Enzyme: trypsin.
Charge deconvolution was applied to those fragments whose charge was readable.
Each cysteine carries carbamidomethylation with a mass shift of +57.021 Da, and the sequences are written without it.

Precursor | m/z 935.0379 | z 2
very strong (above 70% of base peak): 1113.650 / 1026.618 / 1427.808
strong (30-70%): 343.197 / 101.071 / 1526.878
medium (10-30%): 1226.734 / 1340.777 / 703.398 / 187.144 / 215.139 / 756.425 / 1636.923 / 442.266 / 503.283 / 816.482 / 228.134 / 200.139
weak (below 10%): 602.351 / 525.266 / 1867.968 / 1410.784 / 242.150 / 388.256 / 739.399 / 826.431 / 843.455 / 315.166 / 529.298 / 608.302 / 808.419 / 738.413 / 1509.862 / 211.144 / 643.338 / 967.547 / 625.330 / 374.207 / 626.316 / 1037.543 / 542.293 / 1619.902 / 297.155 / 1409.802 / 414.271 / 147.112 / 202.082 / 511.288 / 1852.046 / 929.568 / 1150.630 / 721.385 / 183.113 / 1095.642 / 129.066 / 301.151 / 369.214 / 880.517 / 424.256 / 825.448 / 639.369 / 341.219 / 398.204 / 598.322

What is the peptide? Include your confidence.
TLQVSNLSPLLTVDQLK
Match probability: 0.99

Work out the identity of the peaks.
mz,ion
101.07,imm(Q)
147.11,y1
187.14,a2
200.14,int QV-CO
202.08,int SN
211.14,int PL
215.14,b2
228.13,int QV
242.15,int LQ
297.16,int QVS-H2O
301.15,int VSN
315.17,int QVS
341.22,int LQV
343.20,b3
388.26,y3
414.27,a4
424.26,b4-H2O
442.27,b4
503.28,y4
511.29,b5-H2O
529.30,b5
602.35,y5
625.33,b6-H2O
626.32,b6-NH3
639.37,int PLLTVD
643.34,b6
703.40,y6
738.41,b7-H2O
739.40,b7-NH3
756.43,b7
816.48,y7
825.45,b8-H2O
826.43,b8-NH3
843.46,b8
929.57,y8
1026.62,y9
1095.64,y10-H2O
1113.65,y10
1226.73,y11
1340.78,y12
1409.80,y13-H2O
1410.78,y13-NH3
1427.81,y13
1509.86,y14-NH3
1526.88,y14
1636.92,y15-H2O